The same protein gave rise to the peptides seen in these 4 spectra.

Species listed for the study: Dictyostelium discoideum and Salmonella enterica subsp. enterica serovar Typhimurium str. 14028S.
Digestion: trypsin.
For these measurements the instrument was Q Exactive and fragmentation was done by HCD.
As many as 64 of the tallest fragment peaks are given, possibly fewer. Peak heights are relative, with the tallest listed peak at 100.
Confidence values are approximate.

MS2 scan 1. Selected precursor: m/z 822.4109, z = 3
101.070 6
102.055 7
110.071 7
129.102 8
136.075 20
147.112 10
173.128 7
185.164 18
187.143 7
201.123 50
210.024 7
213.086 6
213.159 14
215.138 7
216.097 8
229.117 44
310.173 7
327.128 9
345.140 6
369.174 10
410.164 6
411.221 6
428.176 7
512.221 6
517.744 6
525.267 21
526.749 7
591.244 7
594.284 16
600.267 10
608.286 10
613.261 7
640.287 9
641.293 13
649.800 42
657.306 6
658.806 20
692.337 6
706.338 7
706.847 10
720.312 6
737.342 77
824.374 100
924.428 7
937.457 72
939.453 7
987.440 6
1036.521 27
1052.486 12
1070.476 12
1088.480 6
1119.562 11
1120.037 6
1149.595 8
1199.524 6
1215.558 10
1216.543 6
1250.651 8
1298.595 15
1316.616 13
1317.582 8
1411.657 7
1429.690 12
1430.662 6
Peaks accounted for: immonium Q (101.070) | immonium E (102.055) | immonium H (110.071) | y1-18 (129.102) | immonium Y (136.075) | y1 (147.112) | internal LV-28 (185.164) | internal LT-28 (187.143) | a2 (201.123) | internal PD (213.086) | internal LV (213.159) | internal LT (215.138) | internal NT (216.097) | b2 (229.117) | y2 (310.173) | internal PDN (327.128) | internal TDQ (345.140) | y6^2+ (369.174) | y3 (411.221) | internal PDNT (428.176) | b9-18^2+ (517.744) | y4 (525.267) | b9^2+ (526.749) | b10^2+ (608.286) | y5 (640.287) | b11-18^2+ (649.800) | b11^2+ (658.806) | b12-18^2+ (706.338) | b12-17^2+ (706.847) | y6-17 (720.312) | y6 (737.342) | y7 (824.374) | b8 (924.428) | y8 (937.457) | y9 (1036.521) | b9 (1052.486) | y10 (1149.595) | b10 (1215.558) | y11 (1250.651) | b11-18 (1298.595) | b11 (1316.616) | b12-18 (1411.657) | b12 (1429.690)
Potential peptides:
- VETDQLTHQYTLVISPDNTYK, probability 0.99

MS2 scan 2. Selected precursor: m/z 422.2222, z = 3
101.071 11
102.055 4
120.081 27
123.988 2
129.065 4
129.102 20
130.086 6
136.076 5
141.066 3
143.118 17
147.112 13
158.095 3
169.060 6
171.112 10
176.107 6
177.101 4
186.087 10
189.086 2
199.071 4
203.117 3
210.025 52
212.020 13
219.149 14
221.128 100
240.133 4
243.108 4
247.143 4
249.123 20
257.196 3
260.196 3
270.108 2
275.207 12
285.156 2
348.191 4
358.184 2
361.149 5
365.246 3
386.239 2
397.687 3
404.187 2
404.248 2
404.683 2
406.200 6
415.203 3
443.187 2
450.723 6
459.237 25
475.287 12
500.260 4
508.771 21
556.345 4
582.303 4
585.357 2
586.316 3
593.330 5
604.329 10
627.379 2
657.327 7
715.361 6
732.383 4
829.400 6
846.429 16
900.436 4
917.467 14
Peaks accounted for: immonium Q (101.071) | immonium E (102.055) | immonium F (120.081) | y1-18 (129.102) | y1-17 (130.086) | internal VA-28 (143.118) | y1 (147.112) | internal VA (171.112) | internal AN (186.087) | internal FV-28 (219.149) | a2 (221.128) | internal NQ (243.108) | internal FV (247.143) | b2 (249.123) | y2-18 (257.196) | y2 (275.207) | internal VAN (285.156) | b3 (348.191) | y6-17^2+ (358.184) | y3-18 (386.239) | y3 (404.248) | y7-17^2+ (415.203) | internal ANQE (443.187) | y8-17^2+ (450.723) | y8^2+ (459.237) | y4 (475.287) | y9-17^2+ (500.260) | y9^2+ (508.771) | y10^2+ (582.303) | y5-18 (586.316) | y5 (604.329) | y6-17 (715.361) | y6 (732.383) | y7-17 (829.400) | y7 (846.429) | y8-17 (900.436) | y8 (917.467)
Potential peptides:
- TFVANQEAEKK, probability 0.99

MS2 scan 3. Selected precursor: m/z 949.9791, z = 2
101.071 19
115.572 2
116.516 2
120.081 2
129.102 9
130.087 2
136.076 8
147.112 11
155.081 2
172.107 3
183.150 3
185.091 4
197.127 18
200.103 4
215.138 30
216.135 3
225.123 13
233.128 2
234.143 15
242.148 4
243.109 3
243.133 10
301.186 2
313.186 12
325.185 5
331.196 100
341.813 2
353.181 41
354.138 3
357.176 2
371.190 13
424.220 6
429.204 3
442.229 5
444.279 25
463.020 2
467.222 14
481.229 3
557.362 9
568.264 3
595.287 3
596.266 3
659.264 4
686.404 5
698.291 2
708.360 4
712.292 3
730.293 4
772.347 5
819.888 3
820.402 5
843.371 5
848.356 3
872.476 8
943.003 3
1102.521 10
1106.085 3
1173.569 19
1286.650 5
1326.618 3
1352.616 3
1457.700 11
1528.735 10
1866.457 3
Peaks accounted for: immonium Q (101.071) | y1-18 (129.102) | y1-17 (130.087) | y1 (147.112) | internal QA-28 (172.107) | internal PS (185.091) | internal QA (200.103) | a2 (215.138) | y2-18 (216.135) | b2-18 (225.123) | y2 (234.143) | internal IQ (242.148) | internal AGN (243.109) | b2 (243.133) | y3-18 (313.186) | y3 (331.196) | b3-18 (353.181) | b3 (371.190) | b4-18 (424.220) | b4 (442.229) | y4 (444.279) | b5-18 (481.229) | y5 (557.362) | b6-18 (595.287) | b6-17 (596.266) | y6 (686.404) | b7-18 (708.360) | y15-17^2+ (820.402) | y7 (872.476) | y9 (1102.521) | y10 (1173.569) | y11 (1286.650) | y13 (1457.700) | y14 (1528.735)
Potential peptides:
- EIQAGNLADDWELLPSK, probability 0.99

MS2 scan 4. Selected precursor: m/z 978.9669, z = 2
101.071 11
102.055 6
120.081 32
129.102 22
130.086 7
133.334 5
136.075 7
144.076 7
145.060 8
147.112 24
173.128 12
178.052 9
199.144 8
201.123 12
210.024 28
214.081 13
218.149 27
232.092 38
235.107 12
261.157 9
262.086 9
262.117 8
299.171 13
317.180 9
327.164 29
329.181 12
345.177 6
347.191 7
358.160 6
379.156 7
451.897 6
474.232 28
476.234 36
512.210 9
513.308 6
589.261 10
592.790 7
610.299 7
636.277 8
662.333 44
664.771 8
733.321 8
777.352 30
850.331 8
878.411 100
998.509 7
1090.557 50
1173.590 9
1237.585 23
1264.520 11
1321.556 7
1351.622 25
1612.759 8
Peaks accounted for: immonium E (102.055) | immonium F (120.081) | y1-18 (129.102) | y1-17 (130.086) | b2 (145.060) | y1 (147.112) | y2-17 (201.123) | b3-18 (214.081) | y2 (218.149) | b3 (232.092) | internal IF (261.157) | internal NM(+15.99) (262.086) | internal FN (262.117) | a4 (317.180) | b4-18 (327.164) | y3-18 (329.181) | b4 (345.177) | y3 (347.191) | internal VEE (358.160) | b5-18 (474.232) | y4 (476.234) | b6-17 (589.261) | y11-18^2+ (610.299) | y6 (662.333) | y7 (777.352) | b8-17 (850.331) | y8 (878.411) | y10 (1090.557) | y11-64 (1173.590) | y11 (1237.585) | y12 (1351.622) | y14 (1612.759)
Potential peptides:
- SGSIFNNM(+15.99)IVTDSVEEAK, probability 0.99

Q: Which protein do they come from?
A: Calreticulin (crtA, Q23858, Dictyostelium discoideum).

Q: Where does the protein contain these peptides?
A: VETDQLTHQYTLVISPDNTYK (163-183), EIQAGNLADDWELLPSK (190-206), SGSIFNNMIVTDSVEEAK (324-341), TFVANQEAEKK (347-357).

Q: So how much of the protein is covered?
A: Together they cover 67 out of 424 residues (16%).